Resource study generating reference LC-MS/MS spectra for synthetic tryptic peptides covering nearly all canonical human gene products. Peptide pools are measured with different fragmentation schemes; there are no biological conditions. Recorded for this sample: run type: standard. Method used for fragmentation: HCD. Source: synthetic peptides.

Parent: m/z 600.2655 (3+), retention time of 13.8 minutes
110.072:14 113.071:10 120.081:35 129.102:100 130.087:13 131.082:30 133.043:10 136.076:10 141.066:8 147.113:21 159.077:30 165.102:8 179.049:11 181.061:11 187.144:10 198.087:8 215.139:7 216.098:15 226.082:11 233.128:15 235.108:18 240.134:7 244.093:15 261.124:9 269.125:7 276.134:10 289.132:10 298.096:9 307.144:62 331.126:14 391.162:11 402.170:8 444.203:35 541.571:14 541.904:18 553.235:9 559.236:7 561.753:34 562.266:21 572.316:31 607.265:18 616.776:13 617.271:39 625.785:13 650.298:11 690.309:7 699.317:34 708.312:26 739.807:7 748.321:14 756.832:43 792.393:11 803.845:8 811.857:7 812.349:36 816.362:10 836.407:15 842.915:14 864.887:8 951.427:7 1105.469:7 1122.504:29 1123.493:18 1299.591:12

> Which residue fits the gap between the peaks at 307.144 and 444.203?
They sit 137.059 apart, and that matches histidine (H) (residue mass 137.059).

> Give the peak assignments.
147.113: y1 +K, 307.144: y2 +C(+57.02), 444.203: y3 +H, 607.265: y4 +Y, 708.312: y5 +T, 836.407: y6 +K, 951.427: y7 +D, 1122.504: y9 +GN, 561.753: y9^2, 625.785: y10^2 +Q, 699.317: y11^2 +F, 756.832: y12^2 +D, 159.077: b2 +AS, 129.102: y1-H2O, 130.087: y1-NH3, 289.132: y2-H2O, 690.309: y5-H2O, 1105.469: y9-NH3, 553.235: y9-NH3^2, 616.776: y10-H2O^2, 617.271: y10-NH3^2, 748.321: y12-NH3^2, 811.857: y13-H2O^2, 812.349: y13-NH3^2, 141.066: b2-H2O, 269.125: b3-H2O, 131.082: a2, 198.087: internal SQ-H2O, 216.098: internal SQ, 244.093: internal QD, 276.134: internal FQ, 298.096: internal HC(+57.02), 331.126: internal SQD, 391.162: internal QDF, 110.072: imm. H, 120.081: imm. F, 133.043: imm. C(cam), 136.076: imm. Y

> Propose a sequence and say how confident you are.
ASQDFQGNDKTYHC(+57.02)K
Estimated confidence: 99%

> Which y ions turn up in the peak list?
y1, y2, y3, y4, y5, y6, y7, y9, y10, y11 and y12.